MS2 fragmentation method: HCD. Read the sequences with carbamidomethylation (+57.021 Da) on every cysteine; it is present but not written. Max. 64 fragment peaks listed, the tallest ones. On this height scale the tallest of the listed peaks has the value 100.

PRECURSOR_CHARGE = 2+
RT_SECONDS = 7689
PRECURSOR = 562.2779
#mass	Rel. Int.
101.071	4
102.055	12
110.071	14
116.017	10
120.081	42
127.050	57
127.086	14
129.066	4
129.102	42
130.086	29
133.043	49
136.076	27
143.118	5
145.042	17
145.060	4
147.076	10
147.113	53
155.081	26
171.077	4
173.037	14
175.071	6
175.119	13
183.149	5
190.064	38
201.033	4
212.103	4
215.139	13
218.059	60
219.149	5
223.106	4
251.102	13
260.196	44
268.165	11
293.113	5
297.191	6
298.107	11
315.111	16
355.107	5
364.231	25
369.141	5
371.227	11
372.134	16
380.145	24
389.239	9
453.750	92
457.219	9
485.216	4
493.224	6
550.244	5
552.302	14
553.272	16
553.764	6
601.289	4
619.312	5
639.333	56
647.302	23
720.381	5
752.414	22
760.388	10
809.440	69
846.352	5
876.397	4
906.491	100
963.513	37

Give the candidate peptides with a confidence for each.
1) CGPGLSYEIK (prob. 99%)

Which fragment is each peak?
906.491 y8, 453.750 y8^2, 809.440 y7, 218.059 b2, 639.333 y5, 147.113 y1, 133.043 a1, 260.196 y2, 129.102 y1-H2O, 190.064 a2, 963.513 y9, 130.086 y1-NH3, 136.076 Y immonium, 155.081 internal GP, 380.145 internal SYE, 647.302 internal PGLSYE, 752.414 y6, 553.272 precursor-H2O^2, 315.111 b3, 372.134 b4, 552.302 y4, 127.086 internal GP-CO, 251.102 internal SY, 102.055 E immonium, 268.165 internal PGL, 371.227 y3-H2O, 389.239 y3, 457.219 a5, 553.764 precursor-NH3^2, 293.113 internal YE, 846.352 b8-H2O, 223.106 internal SY-CO, 485.216 b5, 212.103 internal GPG

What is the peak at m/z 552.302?
The signal at m/z 552.302 is annotated y4: the last 4 residues (YEIK), charge 1+.

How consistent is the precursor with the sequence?
By calculation the m/z is 562.2762, which means an error of +2.9 ppm.

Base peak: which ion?
Identity of m/z 906.491: y8 - the last 8 residues (PGLSYEIK), charge 1+.

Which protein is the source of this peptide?
Fibronectin type-III domain-containing protein 3A (FNDC3A, Q9Y2H6), residues 808 to 817.